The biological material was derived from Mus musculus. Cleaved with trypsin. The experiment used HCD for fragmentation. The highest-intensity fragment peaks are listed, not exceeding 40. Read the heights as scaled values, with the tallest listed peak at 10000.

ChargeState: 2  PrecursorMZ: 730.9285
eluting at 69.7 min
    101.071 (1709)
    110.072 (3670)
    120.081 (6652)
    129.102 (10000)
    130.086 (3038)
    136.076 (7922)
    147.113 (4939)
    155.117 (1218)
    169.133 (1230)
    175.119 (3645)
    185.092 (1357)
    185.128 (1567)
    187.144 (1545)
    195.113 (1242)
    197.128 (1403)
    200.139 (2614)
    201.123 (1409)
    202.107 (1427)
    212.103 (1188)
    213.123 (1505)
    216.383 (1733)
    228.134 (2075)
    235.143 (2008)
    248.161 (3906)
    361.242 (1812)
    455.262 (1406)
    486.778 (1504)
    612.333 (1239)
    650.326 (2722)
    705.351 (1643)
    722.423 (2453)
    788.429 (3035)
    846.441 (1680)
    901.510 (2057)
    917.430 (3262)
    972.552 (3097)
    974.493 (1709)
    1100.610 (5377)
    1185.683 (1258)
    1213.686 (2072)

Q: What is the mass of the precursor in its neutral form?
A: With 1.00728 as the proton mass, (m/z − 1.00728) × 2 = 1459.842 Da.

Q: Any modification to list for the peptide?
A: No, none to report.

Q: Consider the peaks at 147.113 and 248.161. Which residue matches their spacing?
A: That is a gap of 101.048, so it matches threonine (T) (residue mass 101.048).

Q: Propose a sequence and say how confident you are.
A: RLLEFELAQLTK (99%)

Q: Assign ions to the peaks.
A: 147.11 y1 | 248.16 y2 | 361.24 y3 | 788.43 b6 | 901.51 b7 | 972.55 b8 | 486.78 b8++ | 1100.61 b9 | 1213.69 b10 | 129.10 y1-H2O | 130.09 y1-NH3 | 101.07 Imm-Q | 120.08 Imm-F

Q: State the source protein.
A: Rho-associated protein kinase 1 (Rock1, P70335), residues 819 to 830.

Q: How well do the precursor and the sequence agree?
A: Compared with the calculated m/z (730.9272), the error amounts to +1.8 ppm.

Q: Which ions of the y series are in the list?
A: y1, y2 and y3.

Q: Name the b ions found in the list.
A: b6, b7, b8, b9 and b10.